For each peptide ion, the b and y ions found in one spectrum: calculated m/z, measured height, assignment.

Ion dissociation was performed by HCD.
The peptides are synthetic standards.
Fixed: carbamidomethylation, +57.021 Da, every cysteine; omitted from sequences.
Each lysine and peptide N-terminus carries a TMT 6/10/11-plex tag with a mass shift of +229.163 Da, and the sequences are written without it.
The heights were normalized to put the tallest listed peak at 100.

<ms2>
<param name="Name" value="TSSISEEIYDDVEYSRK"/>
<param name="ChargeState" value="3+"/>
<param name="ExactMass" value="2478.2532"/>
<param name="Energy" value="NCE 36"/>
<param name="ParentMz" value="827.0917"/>
<mz>266.692 310.208 331.218 376.276 391.740 418.250 456.261 505.282 505.795 532.377 563.309 618.366 620.822 702.354 705.398 758.896 782.472 823.417 834.441 887.938 911.515 931.454 963.483 987.997 1010.583 1031.513 1052.500 1075.029 1076.567 1125.610 1239.631 1240.637 1354.658 1403.700 1469.684 1516.785 1645.827 1697.796 1774.870 1861.902</mz>
<intensity>2 3 22 37 23 10 5 23 100 2 62 27 7 10 14 16 9 9 26 4 11 18 60 8 12 9 6 21 27 26 5 17 17 18 21 5 3 3 2 3</intensity>
<ann>"y2 2+" "y3 2+" "b1" "y1" "y4 2+" "b2" "y5 2+" "b3" "y6 2+" "y2" "y7 2+" "b4" "y8 2+" "y9 2+" "b5" "y10 2+" "y4" "y11 2+" "b6" "y12 2+" "y5" "y13 2+" "b7" "y14 2+" "y6" "y15 2+" "b16 2+" "y16 2+" "b8" "y7" "b9" "y8" "b10" "y9" "b11" "y10" "y11" "b13" "y12" "y13"</ann>
</ms2>

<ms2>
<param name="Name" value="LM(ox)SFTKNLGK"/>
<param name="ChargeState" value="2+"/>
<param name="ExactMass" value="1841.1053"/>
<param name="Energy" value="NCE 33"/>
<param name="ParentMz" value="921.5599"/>
<mz>343.254 376.276 433.297 490.290 509.345 546.381 559.869 577.322 633.403 648.873 660.424 676.919 705.415 724.390 733.926 750.436 1017.682 1118.730 1182.696 1265.798 1296.739 1352.830 1409.823 1499.866</mz>
<intensity>100 39 59 15 14 22 14 5 18 10 39 23 12 7 5 14 22 28 7 18 6 21 8 5</intensity>
<ann>"b1" "y1" "y2" "b2" "y5 2+" "y3" "y6 2+" "b3" "y7 2+" "b7 2+" "y4" "y8 2+" "b8 2+" "b4" "b9 2+" "y9 2+" "y5" "y6" "b6" "y7" "b7" "y8" "b8" "y9"</ann>
</ms2>

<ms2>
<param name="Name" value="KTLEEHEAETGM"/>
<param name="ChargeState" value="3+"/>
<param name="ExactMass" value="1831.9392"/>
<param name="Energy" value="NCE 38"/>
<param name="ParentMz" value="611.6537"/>
<mz>150.058 207.080 294.218 308.127 344.742 401.284 465.805 530.326 587.428 598.856 663.377 688.476 698.895 763.417 801.560 930.602 1059.645</mz>
<intensity>13 12 2 4 2 4 25 100 2 49 27 1 11 4 1 3 7</intensity>
<ann>"y1" "y2" "b1 2+" "y3" "b2 2+" "b3 2+" "b4 2+" "b5 2+" "b1" "b6 2+" "b7 2+" "b2" "b8 2+" "b9 2+" "b3" "b4" "b5"</ann>
</ms2>

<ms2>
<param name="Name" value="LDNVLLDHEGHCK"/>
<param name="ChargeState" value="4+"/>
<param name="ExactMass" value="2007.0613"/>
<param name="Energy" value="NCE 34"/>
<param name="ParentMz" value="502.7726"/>
<mz>268.657 332.834 337.186 343.254 365.697 371.177 376.276 408.871 430.218 446.566 458.281 498.748 536.306 556.261 572.324 612.803 639.848 668.359 669.345 671.393 673.365 718.880 730.387 784.477 859.429 1012.588</mz>
<intensity>2 4 4 6 3 3 24 6 9 6 27 46 28 42 100 76 3 3 39 72 9 3 21 13 7 2</intensity>
<ann>"y2 2+" "y6 3+" "y3 2+" "b1" "y4 2+" "y7 3+" "y1" "y8 3+" "y5 2+" "y9 3+" "b2" "y6 2+" "y2" "y7 2+" "b3" "y8 2+" "b9 2+" "b10 2+" "y9 2+" "b4" "y3" "y10 2+" "y4" "b5" "y5" "b7"</ann>
</ms2>

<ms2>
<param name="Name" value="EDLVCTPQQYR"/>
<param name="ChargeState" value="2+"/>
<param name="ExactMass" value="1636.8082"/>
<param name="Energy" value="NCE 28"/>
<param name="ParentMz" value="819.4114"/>
<mz>175.119 338.182 359.213 466.241 474.240 587.324 594.299 686.392 691.352 792.400 846.423 947.471 952.431 1051.499 1164.583 1172.582 1279.610 1463.704</mz>
<intensity>30 7 32 4 100 30 1 31 20 9 14 18 16 9 17 4 6 2</intensity>
<ann>"y1" "y2" "b1" "y3" "b2" "b3" "y4" "b4" "y5" "y6" "b5" "b6" "y7" "y8" "y9" "b8" "y10" "b10"</ann>
</ms2>